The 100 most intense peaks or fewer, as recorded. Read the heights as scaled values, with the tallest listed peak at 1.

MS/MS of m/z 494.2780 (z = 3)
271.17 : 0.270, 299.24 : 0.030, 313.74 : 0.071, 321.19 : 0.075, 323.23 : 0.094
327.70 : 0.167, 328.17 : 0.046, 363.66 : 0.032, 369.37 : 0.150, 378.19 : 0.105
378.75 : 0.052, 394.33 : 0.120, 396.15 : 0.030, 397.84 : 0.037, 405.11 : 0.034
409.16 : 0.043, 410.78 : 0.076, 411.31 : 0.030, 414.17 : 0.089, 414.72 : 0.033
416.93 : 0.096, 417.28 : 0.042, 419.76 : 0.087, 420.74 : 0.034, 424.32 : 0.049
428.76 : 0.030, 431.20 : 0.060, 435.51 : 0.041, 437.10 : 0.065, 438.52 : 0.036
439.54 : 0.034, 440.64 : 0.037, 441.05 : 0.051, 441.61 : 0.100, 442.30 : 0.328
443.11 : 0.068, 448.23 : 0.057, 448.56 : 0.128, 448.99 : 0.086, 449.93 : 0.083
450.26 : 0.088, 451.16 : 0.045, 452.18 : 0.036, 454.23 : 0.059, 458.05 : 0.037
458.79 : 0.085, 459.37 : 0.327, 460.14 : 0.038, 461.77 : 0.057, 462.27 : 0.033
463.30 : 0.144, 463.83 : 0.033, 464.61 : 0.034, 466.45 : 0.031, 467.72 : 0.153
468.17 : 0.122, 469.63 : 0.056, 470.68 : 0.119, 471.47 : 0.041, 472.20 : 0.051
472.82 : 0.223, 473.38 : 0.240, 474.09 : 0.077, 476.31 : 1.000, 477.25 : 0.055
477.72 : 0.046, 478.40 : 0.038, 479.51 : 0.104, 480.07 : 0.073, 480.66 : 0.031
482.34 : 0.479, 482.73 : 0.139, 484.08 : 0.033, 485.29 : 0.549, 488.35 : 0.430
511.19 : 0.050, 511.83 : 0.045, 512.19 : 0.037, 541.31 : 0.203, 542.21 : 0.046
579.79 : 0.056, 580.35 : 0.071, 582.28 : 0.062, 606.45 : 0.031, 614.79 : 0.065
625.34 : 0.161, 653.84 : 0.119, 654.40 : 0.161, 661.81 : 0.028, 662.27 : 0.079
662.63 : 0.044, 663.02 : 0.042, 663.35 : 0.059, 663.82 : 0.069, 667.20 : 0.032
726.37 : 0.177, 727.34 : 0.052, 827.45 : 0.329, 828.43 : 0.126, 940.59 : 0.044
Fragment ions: 409.16 (y3 +RPH) | 625.34 (y5 +SE) | 726.37 (y6 +T) | 827.45 (y7 +T) | 940.59 (y8 +L) | 470.68 (y8 2+) | 442.30 (b1 +[+304.2071]-H) | 541.31 (b2 +V) | 271.17 (b2 2+) | 654.40 (b3 +L) | 327.70 (b3 2+) | 378.19 (b4 2+ +T) | 419.76 (b5-H2O 2+) | 463.30 (b6-H2O 2+) | 488.35 (p-H2O 3+) | 443.11 (b1 13C) | 542.21 (b2 13C) | 727.34 (y6 13C) | 828.43 (y7 13C)
Shortlist:
#1 [+304.2071]-HVLTTSERPH, probability 99%
Elemental formula: C58[13C]7H106N18[15N]2O19; Calculated monoisotopic mass: 1479.8119 Da; Intensity explained: 29%; Backbone bonds with an ion: 6 of 9; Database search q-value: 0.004; Source protein: Protein containing aminopeptidase domain (KY5_0152c, A0A291Q0F9); Position in protein: 267-276; Measured neutral mass: 1479.812 Da; Order not fixed by the main ion series: S6-E7, R8-H10

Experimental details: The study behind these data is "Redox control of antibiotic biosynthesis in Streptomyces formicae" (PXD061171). The specimen is from Streptomyces formicae. Experimental condition: material: whole-cell biomass; medium: SFM agar; time: 5 days growth. The proteins had been digested by trypsin. Mass spectrometer Orbitrap Eclipse, fragmentation CID. The fragment scans are low resolution (about ±0.5 m/z).